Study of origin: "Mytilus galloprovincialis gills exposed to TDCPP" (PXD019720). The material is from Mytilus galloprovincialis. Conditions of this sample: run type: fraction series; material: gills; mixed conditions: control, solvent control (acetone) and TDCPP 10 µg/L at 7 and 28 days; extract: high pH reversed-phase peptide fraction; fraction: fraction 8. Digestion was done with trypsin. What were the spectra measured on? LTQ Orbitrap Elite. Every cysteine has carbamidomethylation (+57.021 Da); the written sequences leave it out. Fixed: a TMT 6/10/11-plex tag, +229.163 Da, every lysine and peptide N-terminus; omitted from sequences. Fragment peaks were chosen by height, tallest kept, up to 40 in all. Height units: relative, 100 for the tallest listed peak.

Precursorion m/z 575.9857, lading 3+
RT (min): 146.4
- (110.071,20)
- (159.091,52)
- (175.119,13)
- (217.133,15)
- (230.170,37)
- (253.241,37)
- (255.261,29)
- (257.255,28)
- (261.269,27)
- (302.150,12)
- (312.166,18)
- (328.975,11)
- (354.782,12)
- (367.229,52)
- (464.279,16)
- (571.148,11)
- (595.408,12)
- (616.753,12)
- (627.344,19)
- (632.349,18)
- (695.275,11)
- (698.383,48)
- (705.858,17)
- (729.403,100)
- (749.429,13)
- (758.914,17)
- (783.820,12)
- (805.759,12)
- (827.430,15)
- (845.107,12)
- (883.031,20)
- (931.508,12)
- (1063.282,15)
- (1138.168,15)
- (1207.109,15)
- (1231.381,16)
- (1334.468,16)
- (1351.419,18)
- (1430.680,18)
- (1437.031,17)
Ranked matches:
1. HPYAWLPFGVGPR [very high]
Modified residues: only the fixed ones | Elemental formula: C82[13C]4H121N20[15N]O17 | Calculated monoisotopic mass: 1724.9354 Da | Matched intensity: 47% | Bond coverage: 7 of 12 | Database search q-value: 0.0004 | Protein match: Cytochrome P450, family 3, subfamily A (MGAL_10B069693, A0A8B6HSF8) | Organism: Mytilus galloprovincialis | Precursor neutral mass: 1724.935 Da
Fragment ions:
- (110.071,20) = immonium H
- (159.091,52) = immonium W
- (175.119,13) = y1
- (217.133,15) = ?
- (230.170,37) = whole tag
- (253.241,37) = ?
- (255.261,29) = ?
- (257.255,28) = ?
- (261.269,27) = ?
- (302.150,12) = int(PFG)
- (312.166,18) = y3-NH3
- (328.975,11) = ?
- (354.782,12) = ?
- (367.229,52) = b1
- (464.279,16) = b2
- (571.148,11) = ?
- (595.408,12) = ?
- (616.753,12) = ?
- (627.344,19) = b3
- (632.349,18) = y6
- (695.275,11) = ?
- (698.383,48) = b4
- (705.858,17) = ?
- (729.403,100) = y7
- (749.429,13) = ?
- (758.914,17) = ?
- (783.820,12) = ?
- (805.759,12) = ?
- (827.430,15) = ?
- (845.107,12) = ?
- (883.031,20) = ?
- (931.508,12) = ?
- (1063.282,15) = ?
- (1138.168,15) = ?
- (1207.109,15) = ?
- (1231.381,16) = ?
- (1334.468,16) = ?
- (1351.419,18) = ?
- (1430.680,18) = ?
- (1437.031,17) = ?